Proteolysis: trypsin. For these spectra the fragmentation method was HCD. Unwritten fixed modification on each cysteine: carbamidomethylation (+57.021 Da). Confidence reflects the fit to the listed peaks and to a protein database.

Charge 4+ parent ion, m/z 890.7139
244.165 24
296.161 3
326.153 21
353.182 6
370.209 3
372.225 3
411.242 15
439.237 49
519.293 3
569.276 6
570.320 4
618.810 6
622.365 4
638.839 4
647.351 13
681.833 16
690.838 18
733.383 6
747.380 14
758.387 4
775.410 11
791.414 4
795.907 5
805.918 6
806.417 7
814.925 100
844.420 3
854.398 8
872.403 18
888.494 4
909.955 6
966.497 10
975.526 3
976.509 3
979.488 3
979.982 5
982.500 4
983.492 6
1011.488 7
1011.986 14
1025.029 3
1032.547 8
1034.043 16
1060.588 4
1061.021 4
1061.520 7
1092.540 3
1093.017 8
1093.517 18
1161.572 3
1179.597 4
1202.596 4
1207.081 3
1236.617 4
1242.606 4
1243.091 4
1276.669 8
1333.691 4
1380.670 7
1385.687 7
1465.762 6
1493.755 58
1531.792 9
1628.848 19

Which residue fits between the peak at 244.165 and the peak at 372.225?
Between the peaks lies a gap of 128.060, matching glutamine (Q), for which the residue mass is 128.059.

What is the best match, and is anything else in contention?
1. HSLFHSYPPAVSGIPPMIPPTGPFGSLQGAFQPK - secure

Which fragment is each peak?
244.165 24 y2
296.161 3 internal PPT
326.153 21 internal PPM
353.182 6 internal PPTG
370.209 3 internal LQGA
372.225 3 y3
411.242 15 n/a
439.237 49 internal IPPM
519.293 3 y4
569.276 6 b10^2+
570.320 4 n/a
618.810 6 b11^2+
622.365 4 n/a
638.839 4 y12^2+
647.351 13 y6
681.833 16 b13-H2O^2+
690.838 18 b13^2+
733.383 6 n/a
747.380 14 b14^2+
758.387 4 y7-NH3
775.410 11 y7
791.414 4 n/a
795.907 5 b15^2+
805.918 6 y16-H2O^2+
806.417 7 y16-NH3^2+
814.925 100 y16^2+
844.420 3 n/a
854.398 8 b7-H2O
872.403 18 b7
888.494 4 y8
909.955 6 b17^2+
966.497 10 b18^2+
975.526 3 y9
976.509 3 y19-H2O^2+
979.488 3 n/a
979.982 5 n/a
982.500 4 n/a
983.492 6 n/a
1011.488 7 n/a
1011.986 14 n/a
1025.029 3 y20-H2O^2+
1032.547 8 y10
1034.043 16 y20^2+
1060.588 4 n/a
1061.021 4 n/a
1061.520 7 n/a
1092.540 3 n/a
1093.017 8 n/a
1093.517 18 n/a
1161.572 3 n/a
1179.597 4 n/a
1202.596 4 n/a
1207.081 3 n/a
1236.617 4 b11
1242.606 4 n/a
1243.091 4 n/a
1276.669 8 y12
1333.691 4 y13
1380.670 7 b13
1385.687 7 n/a
1465.762 6 a14
1493.755 58 b14
1531.792 9 y15
1628.848 19 y16

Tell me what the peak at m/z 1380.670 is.
m/z 1380.670 is b13: the first 13 residues (HSLFHSYPPAVSG), charge 1+.

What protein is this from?
Autism susceptibility gene 2 protein (AUTS2, Q8WXX7), residues 577 to 610.

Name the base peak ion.
The peak at m/z 814.925 comes from y16^2+, that is, the last 16 residues (PPTGPFGSLQGAFQPK), charge 2+.